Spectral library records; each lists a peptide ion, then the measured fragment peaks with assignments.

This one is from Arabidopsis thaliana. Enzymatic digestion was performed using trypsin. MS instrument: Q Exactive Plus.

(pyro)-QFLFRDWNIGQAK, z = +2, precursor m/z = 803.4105
120.08 / 19 <imm. F>
129.10 / 60 <y1-H2O+>
130.06 / 9
130.09 / 35 <y1-NH3+>
134.99 / 7
147.11 / 60 <y1+>
166.97 / 7
173.13 / 9
186.09 / 18 <internal-GQ>
200.14 / 17 <y2-H2O+>
201.12 / 7 <y2-NH3+>
210.03 / 25
212.02 / 11
218.15 / 66 <y2+>
226.12 / 7
242.00 / 9
243.99 / 7
244.13 / 8
257.12 / 8 <internal-GQA>
296.92 / 8
297.93 / 8
299.17 / 6 <internal-IGQ>
328.20 / 14 <y3-H2O+>
329.18 / 21 <y3-NH3+>
346.21 / 11 <y3+>
368.20 / 7
372.19 / 12 <b3+>
386.20 / 13 <y4-NH3+>
403.23 / 64 <y4+>
516.32 / 19 <y5+>
546.26 / 7
602.30 / 8 <b9++>
630.36 / 9 <y6+>
630.81 / 8 <b10++>
675.36 / 12 <b5+>
686.33 / 10 <b11-NH3++>
693.37 / 8
730.37 / 4
790.39 / 44 <b6+>
794.41 / 14 <p-H2O++>
794.90 / 35 <p-NH3++>
816.44 / 13 <y7+>
931.46 / 8 <y8+>
970.07 / 14
970.56 / 13
976.46 / 16 <b7+>
993.49 / 7
1025.58 / 11
1034.10 / 16
1070.54 / 8 <y9-NH3+>
1083.63 / 12
1090.51 / 100 <b8+>
1134.15 / 16
1175.60 / 68 <a9+>
1203.59 / 41 <b9+>
1232.62 / 8 <a10+>
1260.62 / 57 <b10+>
1277.64 / 11
1360.68 / 23 <a11+>
1388.67 / 49 <b11+>
1431.73 / 28
1459.71 / 26 <b12+>
1477.73 / 10
1478.72 / 7
Certainty: 0.99

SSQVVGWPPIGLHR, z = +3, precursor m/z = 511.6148
120.08 / 19
129.07 / 7
129.10 / 14
134.99 / 27
143.12 / 5
147.08 / 8 <a2+>
157.06 / 5 <b2-H2O+>
159.09 / 42 <imm. W>
161.06 / 36
166.98 / 7
174.00 / 29
174.97 / 5
175.12 / 18 <y1+>
178.00 / 20
178.05 / 8
193.03 / 29
202.00 / 47
209.97 / 28
210.03 / 27
216.11 / 8 <internal-GW-CO>
243.04 / 25
244.11 / 9 <internal-GW>
247.02 / 50
257.02 / 10
263.02 / 20
272.56 / 5
275.01 / 6
285.12 / 5 <b3-H2O+>
288.99 / 8
291.01 / 25
303.13 / 6 <b3+>
332.05 / 72
343.18 / 6
346.71 / 20 <y6++>
375.01 / 5
395.24 / 100 <y7++>
482.28 / 27 <y4+>
595.37 / 17 <y5+>
692.42 / 75 <y6+>
787.45 / 6
789.47 / 71 <y7+>
905.44 / 6
1032.57 / 7 <y9+>
Certainty: 0.99